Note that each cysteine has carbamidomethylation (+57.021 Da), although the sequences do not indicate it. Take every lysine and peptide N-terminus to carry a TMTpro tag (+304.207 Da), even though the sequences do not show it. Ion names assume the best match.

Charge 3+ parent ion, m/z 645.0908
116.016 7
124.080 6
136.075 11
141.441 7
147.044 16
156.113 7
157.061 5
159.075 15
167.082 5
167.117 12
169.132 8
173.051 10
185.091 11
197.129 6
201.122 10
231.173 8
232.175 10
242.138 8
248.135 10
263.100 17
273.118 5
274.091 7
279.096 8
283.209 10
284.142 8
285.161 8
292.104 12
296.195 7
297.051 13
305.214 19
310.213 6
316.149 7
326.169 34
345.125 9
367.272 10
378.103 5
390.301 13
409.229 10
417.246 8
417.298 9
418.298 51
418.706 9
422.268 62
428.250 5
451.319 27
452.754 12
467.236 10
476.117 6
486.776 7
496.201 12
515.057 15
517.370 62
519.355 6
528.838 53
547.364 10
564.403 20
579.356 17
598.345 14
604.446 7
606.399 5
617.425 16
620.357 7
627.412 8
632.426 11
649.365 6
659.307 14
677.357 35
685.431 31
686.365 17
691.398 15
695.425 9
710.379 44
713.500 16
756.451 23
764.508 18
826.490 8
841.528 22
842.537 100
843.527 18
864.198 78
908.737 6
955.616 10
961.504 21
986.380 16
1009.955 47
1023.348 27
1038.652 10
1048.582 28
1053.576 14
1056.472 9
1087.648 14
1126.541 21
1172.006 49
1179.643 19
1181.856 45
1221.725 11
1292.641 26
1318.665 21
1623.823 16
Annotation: y1 at 451.319 | y2 at 564.403 | y4 at 764.508 | b1 at 418.298 | b2 at 517.370 | b4 at 713.500 | b5 at 842.537 | b6 at 955.616 | b7-H2O at 1038.652 | a1 at 390.301 | cleaved tag at 305.214
Candidate peptides:
1. IVPVEITISLLK (confidence 99%)
Modifications: only the fixed ones | Precursor mass error: -0.8 ppm | Source protein: UMP-CMP kinase (CMPK1, P30085) | Protein positions: 62-73 | Neutral mass: 1932.251 Da | Order taken from the database: P3-V4, T7-I8, S9-L10

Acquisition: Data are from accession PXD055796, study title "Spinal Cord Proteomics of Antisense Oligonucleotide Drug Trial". Source organism: Homo sapiens. Post-mortem spinal cord tissue from C9orf72 ALS patients treated with the antisense oligonucleotide BIIB078, untreated C9orf72 ALS cases and controls was profiled by global proteomics to assess target engagement and proteome changes. Samples were TMT-multiplexed in two batches, each fractionated offline by high-pH reversed-phase chromatography. Recorded for this sample: run type: fraction series; material: spinal cord tissue; extract: high-pH reversed-phase peptide fraction; fraction: 55. enzyme=trypsin. MS2 spectra: HCD, acquired on Orbitrap Astral.